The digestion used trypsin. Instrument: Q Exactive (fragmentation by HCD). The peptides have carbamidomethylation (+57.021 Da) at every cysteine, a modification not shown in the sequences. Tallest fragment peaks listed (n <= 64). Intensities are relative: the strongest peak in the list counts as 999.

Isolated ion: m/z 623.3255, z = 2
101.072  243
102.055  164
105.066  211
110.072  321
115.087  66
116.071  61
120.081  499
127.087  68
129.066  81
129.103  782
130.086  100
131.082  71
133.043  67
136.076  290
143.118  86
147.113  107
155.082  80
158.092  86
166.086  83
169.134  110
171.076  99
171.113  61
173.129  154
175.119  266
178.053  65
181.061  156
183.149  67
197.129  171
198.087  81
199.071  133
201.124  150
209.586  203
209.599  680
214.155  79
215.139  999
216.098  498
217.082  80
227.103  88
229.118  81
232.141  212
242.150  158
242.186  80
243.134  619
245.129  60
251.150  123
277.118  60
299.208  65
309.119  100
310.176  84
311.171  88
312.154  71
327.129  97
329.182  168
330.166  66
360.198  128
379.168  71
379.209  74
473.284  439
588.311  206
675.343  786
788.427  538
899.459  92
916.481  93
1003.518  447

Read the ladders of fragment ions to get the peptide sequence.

A neutral mass of 1244.636 Da follows from the precursor at m/z 623.3255 with charge 2+.

y series, read from the C-terminus, beginning at water plus a proton (19.018):
y1 175.119: +156.101 = R
y2 232.141: +57.022 = G
y3 360.198: +128.057 = Q
y4 473.284: +113.086 = L/I
y5 588.311: +115.027 = D
y6 675.343: +87.032 = S
y7 788.427: +113.084 = L/I
y8 916.481: +128.054 = Q
y9 1003.518: +87.037 = S
Remaining mass between the last y ion and MH+: 242.13 = a gap that fits E + L/I, or K + N (order open)

b series, read from the N-terminus, beginning at a proton (1.007):
b2 243.134: +242.127 = a gap that fits E + L/I, or K + N (order open)
b3 330.166: +87.032 = S

Combined: {242.127}SQLSDLQGR. These steps give only the mass of each gap. L stands for leucine or isoleucine, which have the same mass.

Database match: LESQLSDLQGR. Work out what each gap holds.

- LE: calculated 242.127, observed 242.127
Its calculated mass is 1244.636 Da, and the precursor gives 1244.636.

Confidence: 99%
Marked peaks:
101.07,Q immonium
102.06,E immonium
158.09,y1-NH3
173.13,internal-LS-CO
175.12,y1
198.09,internal-SQ-H2O
199.07,internal-ES-H2O
201.12,internal-LS
214.16,internal-QL-CO
215.14,a2
216.10,internal-SQ
217.08,internal-ES
229.12,internal-DL
232.14,y2
242.15,internal-QL
243.13,b2
311.17,internal-SQL-H2O
312.15,b3-H2O
329.18,internal-SQL
330.17,b3
360.20,y3
473.28,y4
588.31,y5
675.34,y6
788.43,y7
899.46,y8-NH3
916.48,y8
1003.52,y9